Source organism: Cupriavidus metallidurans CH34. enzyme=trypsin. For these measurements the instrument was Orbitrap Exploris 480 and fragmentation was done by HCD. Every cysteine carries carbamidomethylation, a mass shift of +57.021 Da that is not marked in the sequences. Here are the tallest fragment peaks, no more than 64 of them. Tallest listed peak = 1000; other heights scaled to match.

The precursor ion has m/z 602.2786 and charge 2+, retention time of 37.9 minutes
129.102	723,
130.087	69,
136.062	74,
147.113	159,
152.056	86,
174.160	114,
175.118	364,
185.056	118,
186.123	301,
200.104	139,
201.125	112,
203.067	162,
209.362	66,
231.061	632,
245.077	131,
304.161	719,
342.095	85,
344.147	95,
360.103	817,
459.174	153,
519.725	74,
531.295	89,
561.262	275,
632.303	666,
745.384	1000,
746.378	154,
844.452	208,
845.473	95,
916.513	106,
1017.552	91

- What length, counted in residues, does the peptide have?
  11 residues.

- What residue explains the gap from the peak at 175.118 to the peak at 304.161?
  Peak-to-peak difference 129.043; matches glutamate (E), residue mass 129.043.

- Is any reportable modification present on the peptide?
  No modifications to list.

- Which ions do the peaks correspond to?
  175.118 [y1 +R], 304.161 [y2 +E], 561.262 [y5 +AAD], 632.303 [y6 +A], 745.384 [y7 +I], 844.452 [y8 +V], 231.061 [b2 +DD], 360.103 [b3 +E], 459.174 [b4 +V], 342.095 [b3-18], 203.067 [a2], 245.077 [internal DE], 344.147 [internal DEV]

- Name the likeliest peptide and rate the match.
  DDEVIAAADER
Confidence in the match: very high
Lower-ranked matches: n/a

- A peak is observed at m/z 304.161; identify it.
  What appears at m/z 304.161 is y2, namely the last 2 residues (ER), charge 1+.